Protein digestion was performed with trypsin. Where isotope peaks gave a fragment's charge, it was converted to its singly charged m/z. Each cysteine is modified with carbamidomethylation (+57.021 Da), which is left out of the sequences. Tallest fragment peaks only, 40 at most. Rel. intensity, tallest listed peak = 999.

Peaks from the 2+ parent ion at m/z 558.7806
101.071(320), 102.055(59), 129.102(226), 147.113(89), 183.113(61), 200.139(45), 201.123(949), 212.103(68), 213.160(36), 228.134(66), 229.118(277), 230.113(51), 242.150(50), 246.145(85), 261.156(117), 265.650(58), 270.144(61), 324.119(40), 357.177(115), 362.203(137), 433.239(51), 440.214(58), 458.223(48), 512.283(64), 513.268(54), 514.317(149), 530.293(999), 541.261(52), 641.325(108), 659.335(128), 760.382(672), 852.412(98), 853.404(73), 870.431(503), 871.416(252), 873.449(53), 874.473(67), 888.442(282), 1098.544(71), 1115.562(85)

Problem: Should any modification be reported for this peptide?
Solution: None.

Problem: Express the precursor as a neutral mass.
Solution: 1115.547 Da = 2 × (m/z − 1.00728).

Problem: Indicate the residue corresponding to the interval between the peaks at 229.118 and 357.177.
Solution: The gap equals 128.059 and corresponds to glutamine (Q), which has a residue mass of 128.059.

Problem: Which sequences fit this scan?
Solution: DLQTEPATNK
Assignment confidence: 0.99

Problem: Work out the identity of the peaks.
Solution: 101.07 is Q immonium, 102.06 is E immonium, 129.10 is y1-H2O, 147.11 is y1, 201.12 is a2, 212.10 is internal QT-H2O, 229.12 is b2, 230.11 is internal QT, 242.15 is internal LQ, 261.16 is y2, 265.65 is y5^2, 270.14 is internal PAT, 357.18 is b3, 362.20 is y3, 433.24 is y4, 440.21 is b4-H2O, 458.22 is b4, 512.28 is y5-H2O, 513.27 is y5-NH3, 530.29 is y5, 641.33 is y6-H2O, 659.34 is y6, 760.38 is y7, 870.43 is y8-H2O, 871.42 is y8-NH3, 888.44 is y8

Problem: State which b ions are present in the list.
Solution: b2, b3 and b4.

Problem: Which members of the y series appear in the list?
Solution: y1, y2, y3, y4, y5, y6, y7 and y8.